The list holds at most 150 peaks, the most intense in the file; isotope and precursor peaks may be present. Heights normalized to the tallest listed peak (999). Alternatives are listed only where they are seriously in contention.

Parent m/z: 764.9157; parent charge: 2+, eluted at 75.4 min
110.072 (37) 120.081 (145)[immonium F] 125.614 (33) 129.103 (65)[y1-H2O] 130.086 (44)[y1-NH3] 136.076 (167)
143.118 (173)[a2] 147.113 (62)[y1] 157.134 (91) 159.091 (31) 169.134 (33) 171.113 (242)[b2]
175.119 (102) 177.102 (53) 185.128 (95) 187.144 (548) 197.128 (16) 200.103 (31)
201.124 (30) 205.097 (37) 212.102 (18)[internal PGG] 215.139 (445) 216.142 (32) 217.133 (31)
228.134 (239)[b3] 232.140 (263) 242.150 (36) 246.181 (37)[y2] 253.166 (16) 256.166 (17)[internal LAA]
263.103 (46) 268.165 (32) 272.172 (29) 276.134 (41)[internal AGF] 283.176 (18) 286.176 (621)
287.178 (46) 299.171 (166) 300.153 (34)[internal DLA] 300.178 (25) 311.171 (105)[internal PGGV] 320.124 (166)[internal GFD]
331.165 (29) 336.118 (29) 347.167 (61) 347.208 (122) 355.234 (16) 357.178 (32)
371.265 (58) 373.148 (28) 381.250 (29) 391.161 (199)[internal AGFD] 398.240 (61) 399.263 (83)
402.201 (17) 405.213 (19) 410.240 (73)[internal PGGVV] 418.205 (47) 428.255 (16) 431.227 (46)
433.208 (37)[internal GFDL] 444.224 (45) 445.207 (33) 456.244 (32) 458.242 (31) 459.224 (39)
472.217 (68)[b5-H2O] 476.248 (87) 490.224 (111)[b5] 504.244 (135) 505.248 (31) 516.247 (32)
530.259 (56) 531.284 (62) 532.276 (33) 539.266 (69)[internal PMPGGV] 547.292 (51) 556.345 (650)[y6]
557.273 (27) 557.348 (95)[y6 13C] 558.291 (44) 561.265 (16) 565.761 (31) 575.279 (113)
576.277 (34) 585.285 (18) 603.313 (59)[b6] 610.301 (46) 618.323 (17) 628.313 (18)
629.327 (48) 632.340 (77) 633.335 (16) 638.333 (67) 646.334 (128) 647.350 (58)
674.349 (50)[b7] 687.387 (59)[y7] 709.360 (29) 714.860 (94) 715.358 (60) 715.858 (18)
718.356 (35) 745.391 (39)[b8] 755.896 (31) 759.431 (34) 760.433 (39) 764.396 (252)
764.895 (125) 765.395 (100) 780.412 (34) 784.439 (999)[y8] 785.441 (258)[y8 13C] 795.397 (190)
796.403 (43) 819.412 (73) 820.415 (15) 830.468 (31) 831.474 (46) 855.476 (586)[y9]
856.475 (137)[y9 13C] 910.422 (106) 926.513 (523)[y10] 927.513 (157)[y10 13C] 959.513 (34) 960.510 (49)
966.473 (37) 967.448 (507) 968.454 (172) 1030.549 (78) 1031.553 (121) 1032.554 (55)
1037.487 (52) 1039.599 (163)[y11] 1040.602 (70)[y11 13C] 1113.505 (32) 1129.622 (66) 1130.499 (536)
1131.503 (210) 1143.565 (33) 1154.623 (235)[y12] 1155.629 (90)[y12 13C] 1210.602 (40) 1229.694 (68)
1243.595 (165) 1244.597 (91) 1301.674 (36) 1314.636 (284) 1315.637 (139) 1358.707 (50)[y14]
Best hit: VAGFDLAAPMPGGVVK 99%
PTMs: none | Precursor mass error: +3.2 ppm | Backbone bonds with an ion: 11 of 15 | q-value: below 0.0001 | From protein: 3-hydroxyisobutyrate dehydrogenase (Pden_4482, A1BAK2) | Taxon: Paracoccus denitrificans | Measured neutral mass: 1527.817 Da
Probably co-isolated: TIALYGDYTLADGR (2+, m/z 764.88): 175.119 = y1 | 215.139 = b2 | 232.140 = y2 | 286.176 = b3 | 347.167 = y3 | 399.263 = b4 | 418.205 = y4 | 632.340 = y6 | 795.397 = y7 | 910.422 = y8 | 967.448 = y9 | 1243.595 = y11 | 1314.636 = y12

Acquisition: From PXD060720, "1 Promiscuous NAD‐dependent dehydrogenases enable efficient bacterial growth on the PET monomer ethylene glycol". Sample source (organism): Paracoccus denitrificans SD1. Sample conditions: material: cells. Proteins were cut into peptides with trypsin. The mass spectrometer used was Orbitrap Exploris 480, with HCD as the fragmentation method.